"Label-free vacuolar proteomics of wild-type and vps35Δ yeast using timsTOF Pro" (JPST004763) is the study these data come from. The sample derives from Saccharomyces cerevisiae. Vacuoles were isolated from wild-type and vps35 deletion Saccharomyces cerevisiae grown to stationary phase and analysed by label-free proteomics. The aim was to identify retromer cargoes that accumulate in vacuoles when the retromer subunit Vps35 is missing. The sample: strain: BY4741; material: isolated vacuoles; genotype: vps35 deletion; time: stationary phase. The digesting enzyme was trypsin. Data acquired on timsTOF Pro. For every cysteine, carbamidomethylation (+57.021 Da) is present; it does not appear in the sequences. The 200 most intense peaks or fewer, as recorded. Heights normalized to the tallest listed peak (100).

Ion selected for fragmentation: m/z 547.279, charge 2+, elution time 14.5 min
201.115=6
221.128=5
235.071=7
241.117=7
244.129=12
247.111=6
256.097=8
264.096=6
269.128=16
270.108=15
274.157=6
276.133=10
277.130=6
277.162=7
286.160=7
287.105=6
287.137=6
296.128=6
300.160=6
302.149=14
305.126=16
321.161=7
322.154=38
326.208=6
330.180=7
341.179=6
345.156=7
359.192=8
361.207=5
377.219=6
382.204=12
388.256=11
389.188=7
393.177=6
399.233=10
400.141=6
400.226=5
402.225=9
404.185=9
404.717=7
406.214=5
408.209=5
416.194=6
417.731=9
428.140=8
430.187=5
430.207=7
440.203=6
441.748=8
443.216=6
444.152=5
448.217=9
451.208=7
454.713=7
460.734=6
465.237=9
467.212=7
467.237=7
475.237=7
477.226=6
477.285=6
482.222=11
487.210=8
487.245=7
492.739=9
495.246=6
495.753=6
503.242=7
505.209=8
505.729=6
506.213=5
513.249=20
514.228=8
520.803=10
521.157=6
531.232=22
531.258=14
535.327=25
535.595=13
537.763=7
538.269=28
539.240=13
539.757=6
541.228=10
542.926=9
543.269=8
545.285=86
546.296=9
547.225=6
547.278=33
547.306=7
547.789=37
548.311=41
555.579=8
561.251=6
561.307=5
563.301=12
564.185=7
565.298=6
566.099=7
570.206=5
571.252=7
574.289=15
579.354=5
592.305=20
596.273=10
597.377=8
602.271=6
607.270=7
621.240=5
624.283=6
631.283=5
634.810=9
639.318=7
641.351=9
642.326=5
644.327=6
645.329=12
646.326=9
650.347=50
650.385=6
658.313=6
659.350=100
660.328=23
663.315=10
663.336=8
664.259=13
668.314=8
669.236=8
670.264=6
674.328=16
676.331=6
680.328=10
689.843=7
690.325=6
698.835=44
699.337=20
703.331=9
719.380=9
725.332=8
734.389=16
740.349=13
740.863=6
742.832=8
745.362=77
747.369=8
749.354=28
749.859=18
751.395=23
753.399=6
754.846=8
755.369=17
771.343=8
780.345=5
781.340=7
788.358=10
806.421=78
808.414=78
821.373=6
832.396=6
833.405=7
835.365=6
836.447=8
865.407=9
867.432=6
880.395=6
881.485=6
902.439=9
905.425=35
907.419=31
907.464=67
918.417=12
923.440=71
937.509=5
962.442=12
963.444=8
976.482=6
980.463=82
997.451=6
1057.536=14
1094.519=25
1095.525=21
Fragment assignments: 388.256: y3, 404.717: y7^2+, 482.222: y9-17^2+, 535.327: y4, 538.269: prec-18^2+, 541.228: b6-18, 547.278: prec^2+, 650.347: y5, 751.395: y6, 808.414: y7, 905.425: y8-18, 923.440: y8, 962.442: y9-18, 963.444: y9-18 isotope, 980.463: y9
Top candidate: LGDGTDFQLK
Confidence: near certain, 99%
Next best: none close
PTMs: none
Calculated mass: 1092.5451 Da
Intensity explained: 20%
Bond coverage: 7 of 9
Protein: Protein MPE1 (MPE1, P35728)
Taxon: Saccharomyces cerevisiae
Measured neutral mass: 1092.543 Da
Stretches of unproven order: Q8-K10